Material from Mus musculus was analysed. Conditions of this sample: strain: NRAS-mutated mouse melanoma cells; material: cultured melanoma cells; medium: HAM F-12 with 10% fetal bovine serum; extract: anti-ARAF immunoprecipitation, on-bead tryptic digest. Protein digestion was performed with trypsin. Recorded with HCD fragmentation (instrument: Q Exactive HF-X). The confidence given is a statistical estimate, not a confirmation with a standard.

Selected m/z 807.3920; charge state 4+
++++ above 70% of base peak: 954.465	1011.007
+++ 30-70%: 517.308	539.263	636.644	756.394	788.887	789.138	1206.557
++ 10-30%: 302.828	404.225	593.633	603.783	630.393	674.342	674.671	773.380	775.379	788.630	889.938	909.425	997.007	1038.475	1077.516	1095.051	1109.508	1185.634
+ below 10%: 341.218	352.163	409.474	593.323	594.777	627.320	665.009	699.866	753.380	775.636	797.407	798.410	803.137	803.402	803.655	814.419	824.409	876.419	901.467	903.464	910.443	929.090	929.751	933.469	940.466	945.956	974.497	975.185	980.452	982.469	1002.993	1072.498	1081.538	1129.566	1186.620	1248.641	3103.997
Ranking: {"IERSASEPSLHRTQADELPAC(gsh)LLSAAR": "40%"}
Measured neutral mass: 3225.539 Da
Peak annotations: y4+ = 404.23, y5+ = 517.31, b16+++ = 593.63, y9-H2O++ = 594.78, y9++ = 603.78, y6+ = 630.39, b17+++ = 636.64, b18+++ = 674.34, b18+++ 13C = 674.67, b7+ = 773.38, precursor-NH3++++ = 803.14, b16++ = 889.94, b17-NH3++ = 945.96, b17++ = 954.47, b18++ = 1011.01, y7+ = 1038.48, b20++ = 1095.05, y8+ = 1109.51, y9+ = 1206.56